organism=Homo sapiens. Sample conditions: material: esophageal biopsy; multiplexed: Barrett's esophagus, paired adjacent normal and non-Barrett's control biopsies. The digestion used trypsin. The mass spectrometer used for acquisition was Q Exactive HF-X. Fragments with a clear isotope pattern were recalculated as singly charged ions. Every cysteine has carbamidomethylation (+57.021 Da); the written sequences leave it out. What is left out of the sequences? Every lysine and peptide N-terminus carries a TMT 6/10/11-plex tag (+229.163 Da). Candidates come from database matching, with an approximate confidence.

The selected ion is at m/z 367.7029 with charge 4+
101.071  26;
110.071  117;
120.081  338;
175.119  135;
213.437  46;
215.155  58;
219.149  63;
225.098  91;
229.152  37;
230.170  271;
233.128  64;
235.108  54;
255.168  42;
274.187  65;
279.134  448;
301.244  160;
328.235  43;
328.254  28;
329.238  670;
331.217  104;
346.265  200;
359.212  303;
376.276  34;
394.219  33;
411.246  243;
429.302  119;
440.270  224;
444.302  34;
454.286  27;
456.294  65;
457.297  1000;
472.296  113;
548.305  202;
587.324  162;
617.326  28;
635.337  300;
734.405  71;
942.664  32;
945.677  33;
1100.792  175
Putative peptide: ELDFVSHHVR (99%)
PTMs: only the fixed ones
Monoisotopic mass: 1466.7833 Da
Mass error: -0.5 ppm
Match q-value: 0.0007
Source protein: Nucleobindin-1 (NUCB1, Q02818)
Protein positions: 88-97
Observed mass: 1466.782 Da
Residues the ladder does not order: F4-V5
Fragment annotation:
* 110.071 = imm. H
* 120.081 = imm. F
* 175.119 = y1
* 230.170 = intact tag
* 274.187 = y2
* 331.217 = a1
* 359.212 = b1
* 394.219 = y3-NH3
* 411.246 = y3
* 444.302 = a2
* 454.286 = b2-H2O
* 472.296 = b2
* 548.305 = y4
* 587.324 = b3
* 617.326 = y5-H2O
* 635.337 = y5